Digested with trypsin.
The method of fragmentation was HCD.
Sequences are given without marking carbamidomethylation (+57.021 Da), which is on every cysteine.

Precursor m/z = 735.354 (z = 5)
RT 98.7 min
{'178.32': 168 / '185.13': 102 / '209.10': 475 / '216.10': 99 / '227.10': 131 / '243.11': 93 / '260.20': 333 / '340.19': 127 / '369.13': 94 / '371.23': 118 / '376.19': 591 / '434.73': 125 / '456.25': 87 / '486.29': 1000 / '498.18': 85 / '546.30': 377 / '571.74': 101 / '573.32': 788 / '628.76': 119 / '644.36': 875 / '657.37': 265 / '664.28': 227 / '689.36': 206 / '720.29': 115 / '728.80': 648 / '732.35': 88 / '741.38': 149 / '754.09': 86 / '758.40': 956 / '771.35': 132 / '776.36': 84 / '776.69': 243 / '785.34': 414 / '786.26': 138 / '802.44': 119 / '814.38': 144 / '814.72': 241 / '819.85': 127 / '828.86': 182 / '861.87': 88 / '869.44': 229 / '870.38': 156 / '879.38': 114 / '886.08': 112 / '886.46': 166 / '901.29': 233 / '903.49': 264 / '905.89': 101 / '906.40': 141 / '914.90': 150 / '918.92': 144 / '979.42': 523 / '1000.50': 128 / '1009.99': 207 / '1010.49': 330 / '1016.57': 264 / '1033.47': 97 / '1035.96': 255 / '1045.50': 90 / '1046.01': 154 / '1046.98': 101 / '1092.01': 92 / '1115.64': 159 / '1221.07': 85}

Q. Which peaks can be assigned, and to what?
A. b(2) = 209.10, internal TN = 216.10, internal PE = 227.10, internal NQ = 243.11, y(2) = 260.20, internal PEL = 340.19, b(3) = 369.13, y(3)-H2O = 371.23, y(8)-H2O++ = 434.73, y(4) = 486.29, b(4) = 498.18, b(10)++ = 571.74, y(5) = 573.32, b(11)++ = 628.76, y(6) = 644.36, b(12)++ = 664.28, b(13)-NH3++ = 720.29, b(13)++ = 728.80, y(7)-NH3 = 741.38, y(7) = 758.40, b(21)+++ = 776.69, b(14)++ = 785.34, b(7) = 786.26, b(22)+++ = 814.38, b(22)+++ M+1 = 814.72, b(15)-H2O++ = 819.85, b(15)++ = 828.86, y(8)-NH3 = 869.44, b(16)-H2O++ = 870.38, b(16)++ = 879.38, y(8) = 886.46, b(8) = 901.29, b(17)-H2O++ = 905.89, b(17)-H2O++ M+1 = 906.40, b(17)++ = 914.90, b(18)++ = 979.42, y(9) = 1000.50, b(19)++ = 1035.96, b(22)++ = 1221.07

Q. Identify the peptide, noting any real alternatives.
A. AHCECGADKINAELSTAEIKELMTNQNASPELK (0.99)

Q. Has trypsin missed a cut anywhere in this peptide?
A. 2 missed: after K9 and K20.